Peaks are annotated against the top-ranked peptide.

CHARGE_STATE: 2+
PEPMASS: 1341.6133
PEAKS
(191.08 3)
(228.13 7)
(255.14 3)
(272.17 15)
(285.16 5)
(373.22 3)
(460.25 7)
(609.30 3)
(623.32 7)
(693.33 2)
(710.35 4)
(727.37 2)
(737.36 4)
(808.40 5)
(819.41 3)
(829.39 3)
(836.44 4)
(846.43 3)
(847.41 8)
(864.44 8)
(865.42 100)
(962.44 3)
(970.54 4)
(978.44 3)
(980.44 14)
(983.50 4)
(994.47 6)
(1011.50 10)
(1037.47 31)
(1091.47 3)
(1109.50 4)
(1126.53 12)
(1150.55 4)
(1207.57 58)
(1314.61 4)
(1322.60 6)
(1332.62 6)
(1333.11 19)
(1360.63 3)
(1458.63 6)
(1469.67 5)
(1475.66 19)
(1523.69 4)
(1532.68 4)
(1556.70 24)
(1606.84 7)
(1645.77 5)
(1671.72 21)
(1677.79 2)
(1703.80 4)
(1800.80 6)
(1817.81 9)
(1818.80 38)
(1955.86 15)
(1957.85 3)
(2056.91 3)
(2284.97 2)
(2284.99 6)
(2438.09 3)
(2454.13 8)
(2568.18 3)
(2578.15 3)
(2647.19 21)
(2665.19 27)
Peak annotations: y2 (272.17); y3 (373.22); y4 (460.25); y5 (623.32); y6 (737.36); y7 (808.40); y8 (865.42); y9 (980.44); y10 (1037.47); y11 (1150.55); y12 (1207.57); y13 (1322.60); y14 (1469.67); y15 (1556.70); y16 (1671.72); y17 (1818.80); y18 (1955.86); y18^2 (978.44); y19 (2056.91); y21 (2284.99); y24 (2568.18); b2 (228.13); b3 (285.16); b7 (727.37); b8 (864.44); b9 (1011.50); b10 (1126.53); b12 (1360.63); b13 (1475.66); b14 (1532.68); b15 (1645.77); b17 (1817.81); y2-NH3 (255.14); y9-H2O (962.44); b6-NH3 (609.30); b7-NH3 (710.35); b8-H2O (846.43); b8-NH3 (847.41); b9-NH3 (994.47); b10-NH3 (1109.50); b13-NH3 (1458.63); b17-NH3 (1800.80); a8 (836.44); a9 (983.50); precursor-H2O^2 (1332.62); precursor-NH3^2 (1333.11)
Possible sequences:
- NLGLNNTHFDSFDGIGN[Deamidated]GANYSTPR [0.99]
Modifications: deamidation on N17; Monoisotopic mass: 2681.2106 Da; Precursor mass error: +0.5 ppm; Bonds covered: 22 of 24; Residues the ladder does not order: P24-R25

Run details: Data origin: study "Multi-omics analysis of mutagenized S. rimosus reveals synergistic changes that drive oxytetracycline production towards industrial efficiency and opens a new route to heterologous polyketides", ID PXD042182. Origin (species): Streptomyces rimosus subsp. rimosus. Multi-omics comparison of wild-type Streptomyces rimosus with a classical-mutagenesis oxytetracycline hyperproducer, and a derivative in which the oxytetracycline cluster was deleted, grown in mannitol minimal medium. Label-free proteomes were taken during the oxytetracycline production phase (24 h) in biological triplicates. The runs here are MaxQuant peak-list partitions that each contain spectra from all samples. Recorded for this sample: material: cells. Protein cleavage by trypsin. The instrument in this experiment was Q Exactive HF. Where isotope peaks gave a fragment's charge, it was converted to its singly charged m/z.